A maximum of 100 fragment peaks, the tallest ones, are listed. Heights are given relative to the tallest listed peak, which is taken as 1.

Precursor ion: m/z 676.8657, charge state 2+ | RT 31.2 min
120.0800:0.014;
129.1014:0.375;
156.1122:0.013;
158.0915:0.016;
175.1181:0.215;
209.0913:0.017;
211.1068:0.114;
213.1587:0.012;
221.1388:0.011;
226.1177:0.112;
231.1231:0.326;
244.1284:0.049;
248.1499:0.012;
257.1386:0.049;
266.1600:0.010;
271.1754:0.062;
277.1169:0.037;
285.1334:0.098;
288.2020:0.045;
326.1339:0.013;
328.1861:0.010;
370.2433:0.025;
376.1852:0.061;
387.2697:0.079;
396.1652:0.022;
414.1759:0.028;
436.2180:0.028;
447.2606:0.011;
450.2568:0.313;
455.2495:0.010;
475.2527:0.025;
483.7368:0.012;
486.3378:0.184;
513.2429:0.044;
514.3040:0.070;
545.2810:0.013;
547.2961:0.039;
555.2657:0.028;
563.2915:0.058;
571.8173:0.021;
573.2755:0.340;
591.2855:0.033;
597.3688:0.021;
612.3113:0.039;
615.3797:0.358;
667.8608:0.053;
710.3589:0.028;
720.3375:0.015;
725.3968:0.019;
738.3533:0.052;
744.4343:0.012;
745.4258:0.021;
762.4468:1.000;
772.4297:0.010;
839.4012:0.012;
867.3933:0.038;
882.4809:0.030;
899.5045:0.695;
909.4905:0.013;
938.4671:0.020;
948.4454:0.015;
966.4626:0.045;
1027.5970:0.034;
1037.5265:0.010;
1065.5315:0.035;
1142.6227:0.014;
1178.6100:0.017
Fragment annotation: [(120.08, "imm. F"), (158.09, "y1-17"), (175.12, "y1"), (211.11, "b2"), (213.16, "internal VI"), (244.13, "internal DK"), (257.14, "internal HF-28"), (266.16, "internal KH"), (271.18, "y2-17"), (277.12, "internal FE"), (285.13, "internal HF"), (288.20, "y2"), (326.13, "b3"), (328.19, "internal EVV"), (370.24, "y3-17"), (376.19, "internal FEV"), (387.27, "y3"), (396.17, "internal HFE-18"), (414.18, "internal HFE"), (436.22, "b4-18"), (450.26, "y7^2"), (475.25, "internal FEVV"), (483.74, "b8^2"), (486.34, "y4"), (513.24, "internal HFEV"), (514.30, "y8^2"), (563.29, "a5"), (571.82, "y9^2"), (573.28, "b5-18"), (591.29, "b5"), (597.37, "y5-18"), (615.38, "y5"), (667.86, "p-18^2"), (710.36, "a6"), (720.34, "b6-18"), (738.35, "b6"), (744.43, "y6-18"), (745.43, "y6-17"), (762.45, "y6"), (839.40, "a7"), (867.39, "b7"), (882.48, "y7-17"), (899.50, "y7"), (938.47, "a8"), (948.45, "b8-18"), (966.46, "b8"), (1027.60, "y8"), (1065.53, "b9"), (1142.62, "y9"), (1178.61, "b10")]
Best match: IN[Ammonia-loss]DKHFEVVIR 75%; else none of these 25%

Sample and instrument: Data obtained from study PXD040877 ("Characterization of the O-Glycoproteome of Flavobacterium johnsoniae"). Biological source: Flavobacterium johnsoniae UW101. Sample details: strain: UW101; material: soluble fraction; extract: SDS-PAGE gel bands, trypsin digest. Digestion was done with trypsin. The experiment used Orbitrap Fusion Lumos as its mass spectrometer.